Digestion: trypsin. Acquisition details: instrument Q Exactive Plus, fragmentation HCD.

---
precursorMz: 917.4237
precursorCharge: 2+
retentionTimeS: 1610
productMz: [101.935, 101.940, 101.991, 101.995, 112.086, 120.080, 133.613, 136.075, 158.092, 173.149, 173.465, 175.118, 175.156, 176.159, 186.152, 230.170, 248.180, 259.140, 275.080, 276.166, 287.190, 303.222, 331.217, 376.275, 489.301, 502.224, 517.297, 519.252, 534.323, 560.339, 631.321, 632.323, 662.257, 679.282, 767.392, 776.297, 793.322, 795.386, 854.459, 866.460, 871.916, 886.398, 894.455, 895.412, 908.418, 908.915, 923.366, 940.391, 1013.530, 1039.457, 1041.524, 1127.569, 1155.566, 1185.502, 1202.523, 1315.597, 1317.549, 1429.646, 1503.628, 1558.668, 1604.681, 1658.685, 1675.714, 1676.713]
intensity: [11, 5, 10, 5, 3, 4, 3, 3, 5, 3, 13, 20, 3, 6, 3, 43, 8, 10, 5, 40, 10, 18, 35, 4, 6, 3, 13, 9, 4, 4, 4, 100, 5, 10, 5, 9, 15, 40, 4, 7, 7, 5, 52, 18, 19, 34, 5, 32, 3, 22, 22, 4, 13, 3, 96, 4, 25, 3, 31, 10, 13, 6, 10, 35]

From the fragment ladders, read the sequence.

With a charge of 2+, the precursor at m/z 917.4237 amounts to 1832.833 Da as a neutral molecule.

The y-ion series, read from the C-terminus, with a start of 19.018 (water plus a proton):
y1 175.118: +156.100 = R
y2 276.166: +101.048 = T
y ion 519.252: +243.086 = a gap that could be D + Q, or E + N, or G + W
y ion 679.282: +160.030 = C(+57.02)
y ion 793.322: +114.040 = N
y ion 940.391: +147.069 = F
y ion 1039.457: +99.066 = V
y ion 1202.523: +163.066 = Y
y ion 1317.549: +115.026 = D
y ion 1503.628: +186.079 = W
Between the last y ion and the whole peptide (MH+): 330.21 = T with the terminal +229.16

Here is the b series, read from the N-terminus and starting from a proton (1.007):
b1 331.217: +330.210 = T with the terminal +229.16
b2 517.297: +186.080 = W
b3 632.323: +115.026 = D
b4 795.386: +163.063 = Y
b5 894.455: +99.069 = V
b6 1041.524: +147.069 = F
b7 1155.566: +114.042 = N
b8 1315.597: +160.031 = C(+57.02)
b ion 1429.646: +114.049 = a gap consistent with N, or G + G
Last b ion to whole peptide (MH+, less water): 386.18 = an unassigned stretch

b 1429.646 plus y 276.166 differs from the neutral mass plus two protons by 129.04 = E

Reading, N- to C-terminus: (+229.16)-TWDYVFNC(+57.02)[gap 114.049]ETR (unresolved stretches are given as masses).

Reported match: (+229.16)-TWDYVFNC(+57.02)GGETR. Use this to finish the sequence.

114.049 Da is GG, whose residues add up to 114.043.
The peptide's calculated mass is 1832.835 Da.

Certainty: almost certain
Fragment matches:
mz,ion
175.118,y1
276.166,y2
519.252,y5
679.282,y6
793.322,y7
940.391,y8
1039.457,y9
1202.523,y10
1317.549,y11
1503.628,y12
331.217,b1
517.297,b2
632.323,b3
795.386,b4
894.455,b5
1041.524,b6
1155.566,b7
1315.597,b8
1429.646,b10
1558.668,b11
158.092,y1-NH3
259.140,y2-NH3
502.224,y5-NH3
662.257,y6-NH3
776.297,y7-NH3
923.366,y8-NH3
1185.502,y10-NH3
303.222,a1
489.301,a2
767.392,a4
866.460,a5
1013.530,a6
1127.569,a7
908.418,p-H2O 2+
908.915,p-NH3 2+
275.080,int NC(+57.02)
112.086,Imm-R-NH3
120.080,Imm-F
136.075,Imm-Y
230.170,intact tag